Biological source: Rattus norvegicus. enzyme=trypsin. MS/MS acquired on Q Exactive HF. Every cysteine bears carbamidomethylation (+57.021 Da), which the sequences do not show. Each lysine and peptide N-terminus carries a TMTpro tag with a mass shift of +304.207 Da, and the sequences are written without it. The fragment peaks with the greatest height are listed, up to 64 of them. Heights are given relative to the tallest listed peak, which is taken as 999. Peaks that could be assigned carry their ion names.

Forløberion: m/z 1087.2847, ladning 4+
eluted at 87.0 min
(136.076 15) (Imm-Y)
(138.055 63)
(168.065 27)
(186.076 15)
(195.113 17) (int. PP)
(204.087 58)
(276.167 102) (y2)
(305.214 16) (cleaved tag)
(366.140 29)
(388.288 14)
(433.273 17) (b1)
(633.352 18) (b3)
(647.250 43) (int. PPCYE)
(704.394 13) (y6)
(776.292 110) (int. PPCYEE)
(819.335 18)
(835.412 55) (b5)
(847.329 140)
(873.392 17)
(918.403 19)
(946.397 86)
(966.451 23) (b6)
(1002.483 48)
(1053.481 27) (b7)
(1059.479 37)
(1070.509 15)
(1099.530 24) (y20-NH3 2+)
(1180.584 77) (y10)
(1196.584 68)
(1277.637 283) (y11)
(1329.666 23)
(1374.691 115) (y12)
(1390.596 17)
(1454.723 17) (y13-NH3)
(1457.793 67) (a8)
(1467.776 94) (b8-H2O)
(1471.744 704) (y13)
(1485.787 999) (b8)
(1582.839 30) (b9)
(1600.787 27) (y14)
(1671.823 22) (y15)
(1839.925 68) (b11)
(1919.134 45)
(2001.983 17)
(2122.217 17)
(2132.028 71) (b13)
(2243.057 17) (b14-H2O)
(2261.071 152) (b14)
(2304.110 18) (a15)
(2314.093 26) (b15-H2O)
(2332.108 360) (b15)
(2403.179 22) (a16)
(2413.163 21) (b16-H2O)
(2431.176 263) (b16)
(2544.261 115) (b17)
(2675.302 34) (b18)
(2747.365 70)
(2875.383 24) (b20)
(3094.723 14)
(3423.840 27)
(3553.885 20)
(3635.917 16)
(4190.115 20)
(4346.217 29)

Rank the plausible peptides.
{"QAESDMSKPPCYEEAVLMAEPPPPYSEVLTDTR": "secure"}

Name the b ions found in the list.
b1, b3, b5, b6, b7, b8, b9, b11, b13, b14, b15, b16, b17, b18 and b20.

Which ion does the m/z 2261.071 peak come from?
mz=2261.071; ion=b14; description=the first 14 residues (QAESDMSKPPCYEE), charge 1+